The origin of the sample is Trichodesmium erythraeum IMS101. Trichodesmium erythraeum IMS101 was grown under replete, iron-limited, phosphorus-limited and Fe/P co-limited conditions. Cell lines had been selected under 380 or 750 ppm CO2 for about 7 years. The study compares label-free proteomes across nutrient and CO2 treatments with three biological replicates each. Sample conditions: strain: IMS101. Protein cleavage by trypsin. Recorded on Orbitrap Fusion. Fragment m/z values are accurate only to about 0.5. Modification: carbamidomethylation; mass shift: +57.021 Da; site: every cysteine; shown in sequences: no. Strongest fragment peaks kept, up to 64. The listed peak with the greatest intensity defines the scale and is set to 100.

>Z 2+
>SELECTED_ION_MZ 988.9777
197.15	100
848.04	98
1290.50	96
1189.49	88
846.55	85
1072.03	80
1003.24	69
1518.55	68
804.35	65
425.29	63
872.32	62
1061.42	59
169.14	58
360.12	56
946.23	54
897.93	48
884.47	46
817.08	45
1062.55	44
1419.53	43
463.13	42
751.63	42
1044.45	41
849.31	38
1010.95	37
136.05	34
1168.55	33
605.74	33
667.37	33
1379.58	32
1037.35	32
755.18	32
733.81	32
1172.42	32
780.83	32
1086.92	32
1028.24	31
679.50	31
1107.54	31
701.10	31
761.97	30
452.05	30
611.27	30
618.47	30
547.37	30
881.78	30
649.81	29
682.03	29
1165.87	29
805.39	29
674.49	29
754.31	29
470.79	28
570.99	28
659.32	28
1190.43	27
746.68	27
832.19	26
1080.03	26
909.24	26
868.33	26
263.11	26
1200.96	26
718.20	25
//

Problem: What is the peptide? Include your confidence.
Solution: VYPVVETQQENQVCQR, 99%

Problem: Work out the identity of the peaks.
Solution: 1290.50 [y10]; 1189.49 [y9]; 1518.55 [y12]; 804.35 [y6]; 1061.42 [y8]; 360.12 [b3]; 1062.55 [y8 isotope]; 1419.53 [y11]; 463.13 [y3]; 1044.45 [b9]; 136.05 [imm Y]; 805.39 [y6 isotope]; 659.32 [a6]; 1190.43 [y9 isotope]; 263.11 [b2]

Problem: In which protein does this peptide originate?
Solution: N5-carboxyaminoimidazole ribonucleotide synthase (purK, Q115R1), residues 205 to 220.

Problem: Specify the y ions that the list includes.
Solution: y3, y6, y8, y9, y10, y11 and y12.

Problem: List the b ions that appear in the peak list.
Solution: b2, b3 and b9.

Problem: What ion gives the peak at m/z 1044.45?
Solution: m/z 1044.45 is due to b9, that is, the first 9 residues (VYPVVETQQ), charge 1+.